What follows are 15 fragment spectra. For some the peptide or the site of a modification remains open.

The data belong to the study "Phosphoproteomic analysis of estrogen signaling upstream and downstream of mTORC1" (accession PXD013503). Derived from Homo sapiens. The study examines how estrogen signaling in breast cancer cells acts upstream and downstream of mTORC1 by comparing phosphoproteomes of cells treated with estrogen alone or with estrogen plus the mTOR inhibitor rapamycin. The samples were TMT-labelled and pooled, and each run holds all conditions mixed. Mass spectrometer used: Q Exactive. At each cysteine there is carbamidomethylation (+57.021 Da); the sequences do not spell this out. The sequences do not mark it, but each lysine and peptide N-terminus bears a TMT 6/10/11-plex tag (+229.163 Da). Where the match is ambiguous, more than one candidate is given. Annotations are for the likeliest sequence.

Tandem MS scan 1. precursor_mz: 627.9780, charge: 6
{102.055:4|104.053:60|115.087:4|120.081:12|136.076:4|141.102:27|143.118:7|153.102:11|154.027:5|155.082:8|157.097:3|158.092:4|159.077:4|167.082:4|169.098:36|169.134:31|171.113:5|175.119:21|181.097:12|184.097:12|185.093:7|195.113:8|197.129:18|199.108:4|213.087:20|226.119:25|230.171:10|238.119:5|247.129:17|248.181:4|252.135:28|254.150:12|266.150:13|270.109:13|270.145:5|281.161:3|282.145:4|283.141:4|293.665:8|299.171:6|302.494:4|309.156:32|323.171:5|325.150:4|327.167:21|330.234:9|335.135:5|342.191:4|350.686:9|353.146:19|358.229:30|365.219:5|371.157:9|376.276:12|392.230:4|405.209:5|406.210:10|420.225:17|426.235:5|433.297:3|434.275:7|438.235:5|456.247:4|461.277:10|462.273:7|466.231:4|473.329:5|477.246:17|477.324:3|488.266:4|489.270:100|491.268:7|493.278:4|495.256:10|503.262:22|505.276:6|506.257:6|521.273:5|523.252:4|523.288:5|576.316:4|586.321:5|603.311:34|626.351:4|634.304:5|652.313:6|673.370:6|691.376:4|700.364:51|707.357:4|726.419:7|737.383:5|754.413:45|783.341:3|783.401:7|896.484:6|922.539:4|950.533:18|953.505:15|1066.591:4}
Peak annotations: nothing assigned
Peptide: no reliable match

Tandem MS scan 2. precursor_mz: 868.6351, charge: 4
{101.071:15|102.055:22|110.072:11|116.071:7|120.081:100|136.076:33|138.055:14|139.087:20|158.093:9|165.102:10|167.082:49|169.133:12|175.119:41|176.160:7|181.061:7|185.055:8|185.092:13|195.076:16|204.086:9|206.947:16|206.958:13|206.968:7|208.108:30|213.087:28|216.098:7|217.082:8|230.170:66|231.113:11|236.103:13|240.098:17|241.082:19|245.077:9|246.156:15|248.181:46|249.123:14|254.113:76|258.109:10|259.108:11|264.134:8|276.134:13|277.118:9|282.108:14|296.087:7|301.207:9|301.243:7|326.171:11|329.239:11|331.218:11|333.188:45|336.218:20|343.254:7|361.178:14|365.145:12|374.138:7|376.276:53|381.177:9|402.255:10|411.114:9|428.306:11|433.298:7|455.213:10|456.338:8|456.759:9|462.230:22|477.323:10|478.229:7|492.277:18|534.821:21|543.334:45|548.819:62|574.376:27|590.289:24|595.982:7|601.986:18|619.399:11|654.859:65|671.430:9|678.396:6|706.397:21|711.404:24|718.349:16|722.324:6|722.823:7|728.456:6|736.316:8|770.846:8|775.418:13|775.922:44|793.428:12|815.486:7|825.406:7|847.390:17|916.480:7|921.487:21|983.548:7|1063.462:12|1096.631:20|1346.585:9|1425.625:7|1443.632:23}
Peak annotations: y1 at 175.119; y2 at 246.156; y3 at 333.188; y4 at 462.230; y5 at 590.289; y6 at 718.349; y7 at 847.390; y9 at 1063.462; b1 at 331.218; b2 at 402.255; b6²⁺ at 456.759; b7 at 983.548; b7²⁺ at 492.277; b8 at 1096.631; b8²⁺ at 548.819; b10²⁺ at 654.859; b11²⁺ at 711.404; b12²⁺ at 775.922; y1-NH3 at 158.093; y12-H3PO4 at 1346.585; y13-H3PO4 at 1443.632; y13-H3PO4²⁺ at 722.324; y14-H3PO4²⁺ at 770.846; b15-H3PO4²⁺ at 916.480; int. IPD at 326.171; int. PDLE at 455.213; imm. Q at 101.071; imm. E at 102.055; tag ion at 230.170; y13-H3PO4²⁺ iso1 at 722.823
Peptide: TAPRQEAIPDLEDS[Phospho]PPVS[Phospho]DSEEQQESAR at M+1 [highly likely, 90%] / TAPRQEAIPDLEDS[Phospho]PPVSDS[Phospho]EEQQESAR at M+1 [less likely, 10%]
Localization is not certain.

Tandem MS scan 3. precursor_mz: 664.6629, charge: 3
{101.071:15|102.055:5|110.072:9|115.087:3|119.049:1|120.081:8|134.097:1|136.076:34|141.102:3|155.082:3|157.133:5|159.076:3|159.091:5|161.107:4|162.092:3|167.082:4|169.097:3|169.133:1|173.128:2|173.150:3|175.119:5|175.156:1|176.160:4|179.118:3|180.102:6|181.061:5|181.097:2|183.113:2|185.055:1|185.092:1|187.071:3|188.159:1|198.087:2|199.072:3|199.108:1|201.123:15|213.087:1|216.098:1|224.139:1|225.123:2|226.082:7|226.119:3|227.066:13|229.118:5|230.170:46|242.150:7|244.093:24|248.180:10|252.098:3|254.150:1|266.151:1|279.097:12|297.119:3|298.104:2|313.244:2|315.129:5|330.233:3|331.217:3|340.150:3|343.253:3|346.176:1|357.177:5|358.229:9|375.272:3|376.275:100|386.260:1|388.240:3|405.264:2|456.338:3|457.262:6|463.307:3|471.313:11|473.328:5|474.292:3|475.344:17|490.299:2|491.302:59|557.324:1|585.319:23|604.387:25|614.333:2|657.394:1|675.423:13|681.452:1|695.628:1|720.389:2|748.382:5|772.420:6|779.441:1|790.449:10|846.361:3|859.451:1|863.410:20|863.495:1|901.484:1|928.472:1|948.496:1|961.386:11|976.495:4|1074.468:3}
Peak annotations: y1 at 376.275; y2 at 491.302; y3 at 604.387; y4 at 675.423; y5 at 790.449; b1 at 331.217; b2 at 388.240; b5 at 846.361; b6 at 961.386; b7 at 1074.468; y6-NH3 at 901.484; b3-H3PO4 at 457.262; b4-H3PO4 at 585.319; b5-H3PO4 at 748.382; b6-H3PO4 at 863.410; b7-H3PO4 at 976.495; int. DA-CO at 159.076; int. DA at 187.071; int. DI-CO at 201.123; int. QD-CO at 216.098; int. DI at 229.118; int. IQ at 242.150; int. QD at 244.093; int. YD at 279.097; int. QDA at 315.129; int. DIQ at 357.177; imm. Q at 101.071; imm. Y at 136.076; tag ion at 230.170
Peptide: TGS[Phospho]QYDIQDAIDK [almost certain, 99%]

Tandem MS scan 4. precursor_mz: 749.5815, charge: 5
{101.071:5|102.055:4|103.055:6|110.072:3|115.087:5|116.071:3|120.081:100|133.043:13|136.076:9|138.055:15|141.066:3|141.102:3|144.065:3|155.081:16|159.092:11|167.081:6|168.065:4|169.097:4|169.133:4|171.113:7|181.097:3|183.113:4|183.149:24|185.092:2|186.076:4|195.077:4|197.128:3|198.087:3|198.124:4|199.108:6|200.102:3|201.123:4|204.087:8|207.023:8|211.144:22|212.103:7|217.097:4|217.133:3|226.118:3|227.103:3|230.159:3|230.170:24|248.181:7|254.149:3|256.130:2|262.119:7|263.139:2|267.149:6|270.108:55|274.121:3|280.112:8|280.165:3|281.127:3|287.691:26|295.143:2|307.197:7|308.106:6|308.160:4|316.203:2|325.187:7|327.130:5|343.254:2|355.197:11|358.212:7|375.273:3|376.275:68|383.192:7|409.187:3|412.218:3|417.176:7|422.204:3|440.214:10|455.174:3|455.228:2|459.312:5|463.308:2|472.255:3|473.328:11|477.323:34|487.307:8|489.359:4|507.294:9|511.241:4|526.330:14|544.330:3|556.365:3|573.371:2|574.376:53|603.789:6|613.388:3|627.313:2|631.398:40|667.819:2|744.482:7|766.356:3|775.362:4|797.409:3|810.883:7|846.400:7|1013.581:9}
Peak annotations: nothing assigned
Peptide: unidentified

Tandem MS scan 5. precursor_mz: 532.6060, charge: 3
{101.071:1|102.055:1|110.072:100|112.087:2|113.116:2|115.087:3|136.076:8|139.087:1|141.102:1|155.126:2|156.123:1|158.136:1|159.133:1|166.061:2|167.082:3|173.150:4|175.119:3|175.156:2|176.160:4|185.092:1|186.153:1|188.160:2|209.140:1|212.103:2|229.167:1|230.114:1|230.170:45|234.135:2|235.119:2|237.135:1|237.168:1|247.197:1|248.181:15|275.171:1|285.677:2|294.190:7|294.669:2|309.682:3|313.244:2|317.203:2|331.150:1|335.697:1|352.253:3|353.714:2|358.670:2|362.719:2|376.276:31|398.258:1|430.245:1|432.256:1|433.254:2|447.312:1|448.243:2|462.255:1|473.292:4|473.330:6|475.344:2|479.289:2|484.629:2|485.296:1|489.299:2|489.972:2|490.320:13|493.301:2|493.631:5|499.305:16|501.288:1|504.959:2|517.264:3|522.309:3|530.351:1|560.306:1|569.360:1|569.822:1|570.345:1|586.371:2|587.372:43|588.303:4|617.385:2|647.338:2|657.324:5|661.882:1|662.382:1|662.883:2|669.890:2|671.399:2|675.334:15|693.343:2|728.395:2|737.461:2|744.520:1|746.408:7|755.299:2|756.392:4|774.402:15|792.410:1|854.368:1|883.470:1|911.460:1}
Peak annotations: y1 at 376.276; y2 at 490.320; y3 at 587.372; y3²⁺ at 294.190; y4²⁺ at 362.719; b1 at 317.203; b2 at 448.243; y2-NH3 at 473.292; y3-H2O at 569.360; y3-NH3 at 570.345; y3-NH3²⁺ at 285.677; b3-H3PO4 at 517.264; b4-H3PO4 at 588.303; b5-H3PO4 at 675.334; b5-H2O at 755.299; b6-H3PO4 at 774.402; b6-H2O at 854.368; b7-H3PO4 at 911.460; int. VH-CO at 209.140; int. PN at 212.103; int. HP at 235.119; int. VH at 237.135; imm. H at 110.072; tag ion at 230.170
Peptide: SMS[Phospho]ASVHPNK [more likely than not, 80%] / SMSAS[Phospho]VHPNK [less likely, 15%]
Localization is not certain.

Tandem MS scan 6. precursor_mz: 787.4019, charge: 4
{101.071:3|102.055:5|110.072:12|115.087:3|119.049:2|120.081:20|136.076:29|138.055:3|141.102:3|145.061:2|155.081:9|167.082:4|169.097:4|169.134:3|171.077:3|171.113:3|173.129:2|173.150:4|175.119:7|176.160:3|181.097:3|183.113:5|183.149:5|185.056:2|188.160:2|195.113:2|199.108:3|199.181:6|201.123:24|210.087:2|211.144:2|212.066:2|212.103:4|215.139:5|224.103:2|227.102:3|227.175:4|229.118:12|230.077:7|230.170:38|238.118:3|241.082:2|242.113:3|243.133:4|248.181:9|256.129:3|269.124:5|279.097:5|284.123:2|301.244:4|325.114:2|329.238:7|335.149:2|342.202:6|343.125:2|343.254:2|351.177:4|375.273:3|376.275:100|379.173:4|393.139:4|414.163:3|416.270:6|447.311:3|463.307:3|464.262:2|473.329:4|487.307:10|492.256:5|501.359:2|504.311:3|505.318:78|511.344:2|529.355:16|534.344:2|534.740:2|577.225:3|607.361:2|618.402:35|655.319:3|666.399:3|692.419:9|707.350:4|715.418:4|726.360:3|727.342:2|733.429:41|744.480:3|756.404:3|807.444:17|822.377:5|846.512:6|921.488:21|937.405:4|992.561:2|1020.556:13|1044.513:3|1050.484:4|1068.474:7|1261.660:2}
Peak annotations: nothing assigned
Peptide: unassigned

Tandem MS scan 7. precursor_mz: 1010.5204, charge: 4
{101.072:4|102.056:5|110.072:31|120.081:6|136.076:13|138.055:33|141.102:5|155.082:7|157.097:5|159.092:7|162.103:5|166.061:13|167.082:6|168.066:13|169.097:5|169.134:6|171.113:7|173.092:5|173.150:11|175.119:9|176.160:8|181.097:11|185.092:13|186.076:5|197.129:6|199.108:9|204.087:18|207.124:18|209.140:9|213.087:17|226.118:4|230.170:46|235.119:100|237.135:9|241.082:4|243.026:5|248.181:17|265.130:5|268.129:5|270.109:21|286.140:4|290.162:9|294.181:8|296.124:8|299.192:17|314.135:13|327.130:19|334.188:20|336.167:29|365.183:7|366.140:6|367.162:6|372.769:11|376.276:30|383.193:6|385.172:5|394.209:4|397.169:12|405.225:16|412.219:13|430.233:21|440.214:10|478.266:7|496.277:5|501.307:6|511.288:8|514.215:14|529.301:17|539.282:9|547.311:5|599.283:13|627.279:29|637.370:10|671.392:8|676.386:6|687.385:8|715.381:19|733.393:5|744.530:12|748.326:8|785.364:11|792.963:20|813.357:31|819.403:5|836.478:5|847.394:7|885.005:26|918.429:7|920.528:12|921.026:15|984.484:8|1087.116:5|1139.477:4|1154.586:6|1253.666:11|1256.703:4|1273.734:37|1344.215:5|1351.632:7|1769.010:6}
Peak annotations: y1 at 376.276; y4 at 744.530; y4²⁺ at 372.769; y9 at 1273.734; y9²⁺ at 637.370; y12²⁺ at 792.963; y13²⁺ at 836.478; y14 at 1769.010; y14²⁺ at 885.005; y15²⁺ at 920.528; y18²⁺ at 1087.116; b1 at 397.169; b3 at 627.279; b4 at 813.357; b8 at 1139.477; b10 at 1351.632; y9-NH3 at 1256.703; b2-H3PO4 at 430.233; b3-H3PO4 at 529.301; b4-H3PO4 at 715.381; b7-H3PO4 at 984.484; b9-H3PO4 at 1154.586; b10-H3PO4 at 1253.666; a3 at 599.283; a4 at 785.364; int. PGD at 270.109; int. DGL at 286.140; int. PDT-H2O at 296.124; int. PDT at 314.135; int. PGDG at 327.130; int. PHV at 334.188; int. PSPT at 383.193; int. PDTA at 385.172; int. PHVA at 405.225; int. PGDGL at 440.214; int. PSPTL at 496.277; int. PDTAE at 514.215; int. PGDGLV at 539.282; imm. E at 102.056; imm. H at 110.072; imm. W at 159.092; tag ion at 230.170; y15²⁺ iso1 at 921.026
Peptide: S[Phospho]MVWPGDGLVPDTAEPHVAPSPTLPSTEDVIRK at M+2 [almost certain, 99%]

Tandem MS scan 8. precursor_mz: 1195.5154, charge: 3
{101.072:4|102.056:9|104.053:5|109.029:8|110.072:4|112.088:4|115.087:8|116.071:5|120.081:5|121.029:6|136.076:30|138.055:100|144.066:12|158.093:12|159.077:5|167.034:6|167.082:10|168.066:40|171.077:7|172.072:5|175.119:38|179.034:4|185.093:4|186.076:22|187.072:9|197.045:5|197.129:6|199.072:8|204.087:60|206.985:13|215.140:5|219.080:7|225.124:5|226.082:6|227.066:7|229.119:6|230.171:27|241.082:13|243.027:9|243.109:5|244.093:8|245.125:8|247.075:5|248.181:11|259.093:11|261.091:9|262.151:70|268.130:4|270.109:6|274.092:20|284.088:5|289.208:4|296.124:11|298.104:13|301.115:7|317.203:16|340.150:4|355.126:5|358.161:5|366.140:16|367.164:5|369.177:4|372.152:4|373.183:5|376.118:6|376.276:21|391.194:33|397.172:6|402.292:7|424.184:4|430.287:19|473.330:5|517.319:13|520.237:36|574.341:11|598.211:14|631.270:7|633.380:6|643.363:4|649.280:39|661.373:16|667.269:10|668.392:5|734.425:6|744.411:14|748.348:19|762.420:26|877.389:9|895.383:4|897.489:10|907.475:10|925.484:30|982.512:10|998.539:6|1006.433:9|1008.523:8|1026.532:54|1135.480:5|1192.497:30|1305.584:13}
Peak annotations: nothing assigned
Peptide: no confident match

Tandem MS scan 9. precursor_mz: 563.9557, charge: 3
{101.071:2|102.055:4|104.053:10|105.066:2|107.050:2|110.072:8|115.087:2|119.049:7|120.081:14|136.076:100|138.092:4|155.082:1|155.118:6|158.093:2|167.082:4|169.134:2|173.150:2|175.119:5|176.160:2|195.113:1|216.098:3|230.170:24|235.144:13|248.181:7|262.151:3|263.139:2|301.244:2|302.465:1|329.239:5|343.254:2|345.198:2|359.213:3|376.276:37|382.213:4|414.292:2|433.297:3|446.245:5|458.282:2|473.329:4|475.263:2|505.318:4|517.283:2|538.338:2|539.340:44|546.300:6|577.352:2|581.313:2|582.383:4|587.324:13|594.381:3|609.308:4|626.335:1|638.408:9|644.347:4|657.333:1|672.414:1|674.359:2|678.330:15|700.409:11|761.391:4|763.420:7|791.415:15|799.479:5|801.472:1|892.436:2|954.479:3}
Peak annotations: y1 at 376.276; y2 at 539.340; y3 at 638.408; y4 at 801.472; b1 at 359.213; b2 at 446.245; b3 at 609.308; b4-H3PO4 at 678.330; b5-H3PO4 at 791.415; b6-H3PO4 at 954.479; a3 at 581.313; int. YV-CO at 235.144; int. YV at 263.139; imm. E at 102.055; imm. Y at 136.076; tag ion at 230.170
Peptide: ESYS[Phospho]IYVYK [almost certain, 99%]

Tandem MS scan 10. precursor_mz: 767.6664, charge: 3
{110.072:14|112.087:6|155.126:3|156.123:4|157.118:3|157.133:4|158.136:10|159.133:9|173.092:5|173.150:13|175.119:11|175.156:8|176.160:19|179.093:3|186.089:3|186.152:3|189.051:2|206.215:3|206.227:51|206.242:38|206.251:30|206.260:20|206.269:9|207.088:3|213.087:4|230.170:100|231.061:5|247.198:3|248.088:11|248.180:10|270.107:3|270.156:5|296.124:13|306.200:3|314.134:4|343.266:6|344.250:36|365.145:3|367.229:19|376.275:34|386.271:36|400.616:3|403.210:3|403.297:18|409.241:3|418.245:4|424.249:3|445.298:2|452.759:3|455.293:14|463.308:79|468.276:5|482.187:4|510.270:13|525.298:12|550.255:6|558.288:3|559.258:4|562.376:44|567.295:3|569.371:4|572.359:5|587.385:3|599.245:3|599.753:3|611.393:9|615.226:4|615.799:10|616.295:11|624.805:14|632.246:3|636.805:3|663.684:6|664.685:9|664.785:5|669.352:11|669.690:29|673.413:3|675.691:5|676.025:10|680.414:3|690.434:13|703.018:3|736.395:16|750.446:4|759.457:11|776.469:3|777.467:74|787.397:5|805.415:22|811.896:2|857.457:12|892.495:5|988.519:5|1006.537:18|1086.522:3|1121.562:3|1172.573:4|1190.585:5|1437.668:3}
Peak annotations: y1 at 376.275; y2 at 463.308; y3 at 562.376; y4 at 690.434; y5 at 777.467; y6 at 892.495; y7 at 1006.537; y8 at 1121.562; b1 at 386.271; y2-H2O at 445.298; y4-NH3 at 673.413; y5-H2O at 759.457; y7-H2O at 988.519; y9-H3PO4 at 1190.585; b2-H3PO4 at 455.293; b3-H3PO4 at 611.393; b3-H3PO4²⁺ at 306.200; b7-H3PO4²⁺ at 599.245; imm. H at 110.072; imm. R-NH3 at 112.087; tag ion at 230.170; b7-H3PO4²⁺ iso1 at 599.753
Peptide: RS[Phospho]RS[Phospho]HS[Phospho]DNDSQVSK [more likely than not, 65%] / RS[Phospho]RSHS[Phospho]DNDS[Phospho]QVSK [less likely, 25%] / RS[Phospho]RS[Phospho]HSDNDS[Phospho]QVSK [less likely, 5%]
Localization is not certain.

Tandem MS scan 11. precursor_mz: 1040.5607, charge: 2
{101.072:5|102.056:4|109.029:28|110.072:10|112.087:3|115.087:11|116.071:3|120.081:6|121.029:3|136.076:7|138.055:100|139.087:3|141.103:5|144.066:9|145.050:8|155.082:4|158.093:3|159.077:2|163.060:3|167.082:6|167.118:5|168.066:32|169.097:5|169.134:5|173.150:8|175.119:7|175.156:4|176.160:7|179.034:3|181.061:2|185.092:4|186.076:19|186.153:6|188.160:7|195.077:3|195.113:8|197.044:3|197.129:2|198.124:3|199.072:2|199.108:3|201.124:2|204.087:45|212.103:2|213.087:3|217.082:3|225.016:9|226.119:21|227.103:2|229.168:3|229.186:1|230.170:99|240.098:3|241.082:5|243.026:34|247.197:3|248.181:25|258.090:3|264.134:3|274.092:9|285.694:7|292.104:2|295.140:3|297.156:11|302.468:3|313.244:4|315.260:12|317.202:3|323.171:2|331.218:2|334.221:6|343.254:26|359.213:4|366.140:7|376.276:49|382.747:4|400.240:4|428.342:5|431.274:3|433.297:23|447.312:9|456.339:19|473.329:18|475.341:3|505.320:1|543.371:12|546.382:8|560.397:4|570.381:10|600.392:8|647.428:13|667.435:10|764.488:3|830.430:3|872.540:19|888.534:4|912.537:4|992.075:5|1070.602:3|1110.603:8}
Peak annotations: y1 at 376.276; y2 at 433.297; y3 at 546.382; y4 at 647.428; y6 at 872.540; b1 at 343.254; b2 at 456.339; b3 at 543.371; b4 at 600.392; b7 at 912.537; y8-H3PO4 at 1070.602; b9-H3PO4 at 1110.603; a1 at 315.260; a2 at 428.342; imm. Q at 101.072; imm. E at 102.056; tag ion at 230.170
Peptide: LLSGPSQES[Phospho]PQTLGK [almost certain, 98%]

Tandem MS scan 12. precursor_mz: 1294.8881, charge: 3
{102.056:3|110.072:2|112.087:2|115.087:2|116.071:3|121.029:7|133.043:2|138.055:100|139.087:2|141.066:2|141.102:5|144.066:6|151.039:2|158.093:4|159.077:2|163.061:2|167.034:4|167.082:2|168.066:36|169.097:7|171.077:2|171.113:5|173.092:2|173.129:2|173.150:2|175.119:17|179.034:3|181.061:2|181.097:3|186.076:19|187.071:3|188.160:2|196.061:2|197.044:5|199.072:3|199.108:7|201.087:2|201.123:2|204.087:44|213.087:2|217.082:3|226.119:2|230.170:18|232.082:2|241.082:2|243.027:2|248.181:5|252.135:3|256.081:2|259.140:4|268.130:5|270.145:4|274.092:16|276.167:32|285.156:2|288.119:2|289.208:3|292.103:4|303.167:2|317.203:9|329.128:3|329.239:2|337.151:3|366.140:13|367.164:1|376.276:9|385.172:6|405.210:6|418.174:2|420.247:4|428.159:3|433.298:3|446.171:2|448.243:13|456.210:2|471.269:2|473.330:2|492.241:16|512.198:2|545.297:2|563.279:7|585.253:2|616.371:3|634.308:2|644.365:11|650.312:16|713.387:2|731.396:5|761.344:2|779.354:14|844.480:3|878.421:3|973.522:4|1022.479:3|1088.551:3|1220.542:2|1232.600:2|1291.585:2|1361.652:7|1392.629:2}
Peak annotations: nothing assigned
Peptide: no reliable match

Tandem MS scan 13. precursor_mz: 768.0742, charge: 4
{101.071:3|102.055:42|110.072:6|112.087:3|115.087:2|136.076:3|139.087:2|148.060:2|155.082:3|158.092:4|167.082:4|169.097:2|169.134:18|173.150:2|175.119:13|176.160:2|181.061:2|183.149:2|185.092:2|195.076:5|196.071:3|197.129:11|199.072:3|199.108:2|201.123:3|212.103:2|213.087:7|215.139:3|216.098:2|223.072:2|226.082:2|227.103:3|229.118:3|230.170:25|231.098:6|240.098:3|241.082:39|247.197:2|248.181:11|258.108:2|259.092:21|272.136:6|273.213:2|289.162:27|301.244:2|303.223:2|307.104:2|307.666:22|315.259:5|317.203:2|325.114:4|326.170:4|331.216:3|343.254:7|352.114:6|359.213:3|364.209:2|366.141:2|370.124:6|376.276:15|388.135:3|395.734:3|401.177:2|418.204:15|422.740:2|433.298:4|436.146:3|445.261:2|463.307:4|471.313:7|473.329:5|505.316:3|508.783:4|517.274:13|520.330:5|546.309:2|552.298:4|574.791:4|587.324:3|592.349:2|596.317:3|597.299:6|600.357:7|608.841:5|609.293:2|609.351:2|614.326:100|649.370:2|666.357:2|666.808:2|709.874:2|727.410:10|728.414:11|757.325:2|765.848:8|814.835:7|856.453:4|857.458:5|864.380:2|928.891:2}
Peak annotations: nothing assigned
Peptide: unassigned

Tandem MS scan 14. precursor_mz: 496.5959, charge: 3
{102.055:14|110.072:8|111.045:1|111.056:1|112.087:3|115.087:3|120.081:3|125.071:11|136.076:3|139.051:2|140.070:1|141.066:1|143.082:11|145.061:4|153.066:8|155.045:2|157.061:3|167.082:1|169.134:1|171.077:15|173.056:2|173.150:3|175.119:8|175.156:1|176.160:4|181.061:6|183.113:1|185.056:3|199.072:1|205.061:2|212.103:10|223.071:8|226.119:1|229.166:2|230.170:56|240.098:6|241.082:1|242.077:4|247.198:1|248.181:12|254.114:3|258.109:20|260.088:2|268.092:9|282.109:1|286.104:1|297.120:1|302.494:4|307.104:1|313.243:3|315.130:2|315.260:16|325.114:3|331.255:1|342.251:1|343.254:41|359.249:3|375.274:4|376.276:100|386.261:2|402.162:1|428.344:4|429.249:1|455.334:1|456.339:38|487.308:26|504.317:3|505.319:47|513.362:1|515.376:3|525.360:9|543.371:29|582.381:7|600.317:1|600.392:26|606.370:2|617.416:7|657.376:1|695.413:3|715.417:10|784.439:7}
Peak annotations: y1 at 376.276; y2 at 505.319; y3 at 606.370; b1 at 343.254; b2 at 456.339; b3 at 543.371; b4 at 600.392; b5 at 715.417; y1-NH3 at 359.249; y2-H2O at 487.308; b3-H2O at 525.360; b4-H2O at 582.381; b6-H3PO4 at 784.439; a1 at 315.260; a2 at 428.344; a3 at 515.376; int. SG at 145.061; int. GD at 173.056; int. SGD-H2O at 242.077; int. SGD at 260.088; imm. E at 102.055; tag ion at 230.170
Peptide: LLSGDS[Phospho]TEK [highly likely, 95%]

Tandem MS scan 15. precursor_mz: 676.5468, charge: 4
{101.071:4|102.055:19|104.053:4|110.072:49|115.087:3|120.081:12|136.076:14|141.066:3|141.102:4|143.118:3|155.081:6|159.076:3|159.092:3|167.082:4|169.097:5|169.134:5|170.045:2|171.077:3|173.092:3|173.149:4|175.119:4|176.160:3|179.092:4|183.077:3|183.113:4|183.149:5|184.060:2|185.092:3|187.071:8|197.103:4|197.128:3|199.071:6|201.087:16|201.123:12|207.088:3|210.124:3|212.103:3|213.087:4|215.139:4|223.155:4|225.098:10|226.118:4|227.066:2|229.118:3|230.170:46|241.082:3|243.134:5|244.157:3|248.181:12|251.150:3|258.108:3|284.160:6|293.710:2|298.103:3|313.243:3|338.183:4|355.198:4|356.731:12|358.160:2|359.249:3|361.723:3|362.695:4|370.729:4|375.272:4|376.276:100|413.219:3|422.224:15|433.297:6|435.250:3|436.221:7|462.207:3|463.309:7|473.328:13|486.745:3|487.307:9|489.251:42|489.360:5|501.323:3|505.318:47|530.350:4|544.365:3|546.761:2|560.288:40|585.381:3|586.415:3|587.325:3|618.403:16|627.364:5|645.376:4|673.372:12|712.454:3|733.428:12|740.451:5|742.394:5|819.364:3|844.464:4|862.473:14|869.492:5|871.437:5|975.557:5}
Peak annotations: nothing assigned
Peptide: no peptide assigned